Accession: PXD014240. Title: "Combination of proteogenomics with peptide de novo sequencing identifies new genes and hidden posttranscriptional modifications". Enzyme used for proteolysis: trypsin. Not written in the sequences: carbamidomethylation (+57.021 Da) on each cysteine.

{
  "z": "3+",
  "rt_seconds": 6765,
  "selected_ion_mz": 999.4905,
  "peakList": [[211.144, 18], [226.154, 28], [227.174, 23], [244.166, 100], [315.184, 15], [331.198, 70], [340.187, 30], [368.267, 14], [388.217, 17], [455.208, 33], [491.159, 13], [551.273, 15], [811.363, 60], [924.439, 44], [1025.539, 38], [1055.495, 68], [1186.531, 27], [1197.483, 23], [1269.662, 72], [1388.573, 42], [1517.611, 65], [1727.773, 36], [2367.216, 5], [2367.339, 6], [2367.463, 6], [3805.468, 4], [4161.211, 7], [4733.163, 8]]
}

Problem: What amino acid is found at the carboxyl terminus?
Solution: Lysine, K.

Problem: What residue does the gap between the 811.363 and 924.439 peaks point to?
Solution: The distance between the peaks is 113.076, which fits the residue mass of leucine or isoleucine (L/I), 113.084.

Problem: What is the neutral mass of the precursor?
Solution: A neutral mass of 2995.450 Da follows from (m/z − 1.00728) × 3.

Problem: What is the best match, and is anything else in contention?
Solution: LLLINGTQDGLMPIEDSMMLMEYGSPK (0.90)

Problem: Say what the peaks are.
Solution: 211.144 -> int PI | 226.154 -> y2-H2O | 227.174 -> b2 | 244.166 -> y2 | 331.198 -> y3 | 340.187 -> int PIE | 388.217 -> y4 | 455.208 -> int PIED | 551.273 -> y5 | 811.363 -> y7 | 924.439 -> y8 | 1055.495 -> y9 | 1186.531 -> y10 | 1269.662 -> b12 | 1388.573 -> y12 | 1517.611 -> y13 | 1727.773 -> y15

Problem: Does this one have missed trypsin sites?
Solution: Missed sites: 0.

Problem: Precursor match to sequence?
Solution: Theory gives m/z 999.4878; the error is then +2.7 ppm.

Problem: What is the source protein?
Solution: Pigment biosynthesis protein Ayg1 (SMACR_06814, A0A8S8ZN73), residues 414 to 440.

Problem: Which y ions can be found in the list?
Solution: y2, y3, y4, y5, y7, y8, y9, y10, y12, y13 and y15.